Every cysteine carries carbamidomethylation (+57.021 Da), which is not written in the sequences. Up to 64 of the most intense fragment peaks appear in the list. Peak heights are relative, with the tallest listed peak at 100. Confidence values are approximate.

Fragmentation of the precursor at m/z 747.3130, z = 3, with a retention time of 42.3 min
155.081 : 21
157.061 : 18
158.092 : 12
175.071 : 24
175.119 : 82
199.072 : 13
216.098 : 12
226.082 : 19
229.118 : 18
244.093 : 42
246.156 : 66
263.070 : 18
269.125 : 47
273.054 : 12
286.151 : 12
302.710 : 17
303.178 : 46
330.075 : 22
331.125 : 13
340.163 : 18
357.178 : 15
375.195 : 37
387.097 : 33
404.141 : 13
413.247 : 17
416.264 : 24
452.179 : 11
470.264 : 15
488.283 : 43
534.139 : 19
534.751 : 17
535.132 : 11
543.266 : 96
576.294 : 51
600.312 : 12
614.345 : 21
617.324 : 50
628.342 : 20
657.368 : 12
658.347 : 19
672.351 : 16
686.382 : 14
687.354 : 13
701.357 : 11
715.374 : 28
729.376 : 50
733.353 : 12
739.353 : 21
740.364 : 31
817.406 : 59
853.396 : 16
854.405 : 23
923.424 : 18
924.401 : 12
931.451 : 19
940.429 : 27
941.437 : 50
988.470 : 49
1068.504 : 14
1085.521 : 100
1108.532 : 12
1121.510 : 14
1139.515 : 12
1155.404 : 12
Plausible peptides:
#1 SSSSSGGSSDNSDPGNAEEIEAR	90%
Precursor error: +2.8 ppm
Share of listed intensity explained: 50%
Cleavages seen: 10 of 22
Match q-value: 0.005
Species: Caenorhabditis elegans
Precursor neutral mass: 2238.917 Da
Peak identities:
155.08  internal PG
157.06  b2-H2O
158.09  y1-NH3
175.07  b2
175.12  y1
244.09  b3-H2O
246.16  y2
269.13  internal PGN
331.13  b4-H2O
340.16  internal PGNA
375.20  y3
404.14  internal SSDN
488.28  y4
534.75  y10-NH3(2+)
543.27  y10(2+)
617.32  y5
817.41  y7
931.45  y8
988.47  y9
1068.50  y10-NH3
1085.52  y10
1155.40  b13

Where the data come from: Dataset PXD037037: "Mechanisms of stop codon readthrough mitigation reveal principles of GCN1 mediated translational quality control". Species listed for the study: Caenorhabditis elegans and Homo sapiens. The digest was prepared with trypsin. Peptides were fragmented with HCD and the spectra were recorded on Q Exactive HF.